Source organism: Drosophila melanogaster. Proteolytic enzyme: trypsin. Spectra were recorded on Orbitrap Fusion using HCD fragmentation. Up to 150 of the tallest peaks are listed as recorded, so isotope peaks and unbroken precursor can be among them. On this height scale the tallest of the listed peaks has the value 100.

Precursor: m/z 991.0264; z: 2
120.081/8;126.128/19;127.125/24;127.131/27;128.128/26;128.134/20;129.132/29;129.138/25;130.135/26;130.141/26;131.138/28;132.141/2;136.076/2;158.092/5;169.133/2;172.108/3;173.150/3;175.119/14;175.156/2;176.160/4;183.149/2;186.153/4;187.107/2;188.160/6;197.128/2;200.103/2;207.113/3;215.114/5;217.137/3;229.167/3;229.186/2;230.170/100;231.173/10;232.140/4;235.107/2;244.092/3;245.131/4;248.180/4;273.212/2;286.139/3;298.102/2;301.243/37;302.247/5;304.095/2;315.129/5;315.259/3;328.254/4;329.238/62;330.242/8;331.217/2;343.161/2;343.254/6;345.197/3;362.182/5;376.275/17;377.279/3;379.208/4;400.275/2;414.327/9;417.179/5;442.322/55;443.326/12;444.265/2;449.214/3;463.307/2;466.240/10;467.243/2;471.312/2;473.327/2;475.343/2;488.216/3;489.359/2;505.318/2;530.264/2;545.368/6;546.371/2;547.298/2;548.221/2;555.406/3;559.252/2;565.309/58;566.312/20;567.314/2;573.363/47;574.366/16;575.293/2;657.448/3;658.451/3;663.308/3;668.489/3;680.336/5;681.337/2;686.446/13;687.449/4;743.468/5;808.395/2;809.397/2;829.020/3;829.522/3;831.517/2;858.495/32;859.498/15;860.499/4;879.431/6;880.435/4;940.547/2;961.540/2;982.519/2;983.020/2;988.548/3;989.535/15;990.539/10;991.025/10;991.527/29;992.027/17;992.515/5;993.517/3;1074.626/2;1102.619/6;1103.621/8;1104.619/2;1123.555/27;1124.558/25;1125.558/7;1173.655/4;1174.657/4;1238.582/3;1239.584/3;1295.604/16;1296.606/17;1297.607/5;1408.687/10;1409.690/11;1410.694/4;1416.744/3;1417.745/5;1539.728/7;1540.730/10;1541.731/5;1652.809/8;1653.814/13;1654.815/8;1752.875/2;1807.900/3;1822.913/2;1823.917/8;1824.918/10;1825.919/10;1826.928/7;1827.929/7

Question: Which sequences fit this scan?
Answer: (tmt)-VLMIGDMLAQDVSFGR
Chance of being right: 99%

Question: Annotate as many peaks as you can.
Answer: {"120.08": "imm F", "126.13": "reporter ion", "127.13": "reporter ion", "127.13": "reporter ion", "128.13": "reporter ion", "128.13": "reporter ion", "129.13": "reporter ion", "129.14": "reporter ion", "130.14": "reporter ion", "130.14": "reporter ion", "131.14": "reporter ion", "132.14": "reporter ion iso1", "158.09": "y1-NH3", "172.11": "internal AQ-CO", "175.12": "y1", "187.11": "internal VS", "200.10": "internal AQ", "207.11": "internal SF-CO", "215.11": "y2-NH3", "217.14": "internal LM-CO", "230.17": "tag ion", "231.17": "tag ion iso1", "232.14": "y2", "235.11": "internal SF", "244.09": "internal QD", "245.13": "internal LM", "286.14": "internal IGD", "301.24": "a1", "302.25": "a1 iso1", "304.10": "internal GDM", "315.13": "internal AQD", "329.24": "b1", "330.24": "b1 iso1", "343.16": "internal QDV", "362.18": "y3-NH3", "379.21": "y3", "414.33": "a2", "417.18": "internal MIGD", "442.32": "b2", "443.33": "b2 iso1", "449.21": "y4-NH3", "466.24": "y4", "467.24": "y4 iso1", "545.37": "a3", "546.37": "a3 iso1", "547.30": "y5-H2O", "565.31": "y5", "566.31": "y5 iso1", "567.31": "y5 iso2", "573.36": "b3", "574.37": "b3 iso1", "658.45": "a4", "663.31": "y6-NH3", "680.34": "y6", "681.34": "y6 iso1", "686.45": "b4", "687.45": "b4 iso1", "743.47": "b5", "808.40": "y7", "809.40": "y7 iso1", "858.50": "b6", "859.50": "b6 iso1", "860.50": "b6 iso2", "879.43": "y8", "880.44": "y8 iso1", "982.52": "parent-NH3++", "983.02": "parent-NH3++ iso1", "991.03": "parent++", "1074.63": "a8", "1102.62": "b8", "1103.62": "b8 iso1", "1104.62": "b8 iso2", "1123.56": "y10", "1124.56": "y10 iso1", "1125.56": "y10 iso2", "1173.66": "b9", "1174.66": "b9 iso1", "1238.58": "y11", "1239.58": "y11 iso1", "1295.60": "y12", "1296.61": "y12 iso1", "1297.61": "y12 iso2", "1408.69": "y13", "1409.69": "y13 iso1", "1410.69": "y13 iso2", "1416.74": "b11", "1417.75": "b11 iso1", "1539.73": "y14", "1540.73": "y14 iso1", "1541.73": "y14 iso2", "1652.81": "y15", "1653.81": "y15 iso1", "1654.82": "y15 iso2"}

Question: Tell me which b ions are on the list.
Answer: b1, b2, b3, b4, b5, b6, b8, b9 and b11.

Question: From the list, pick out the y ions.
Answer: y1, y2, y3, y4, y5, y6, y7, y8, y10, y11, y12, y13, y14 and y15.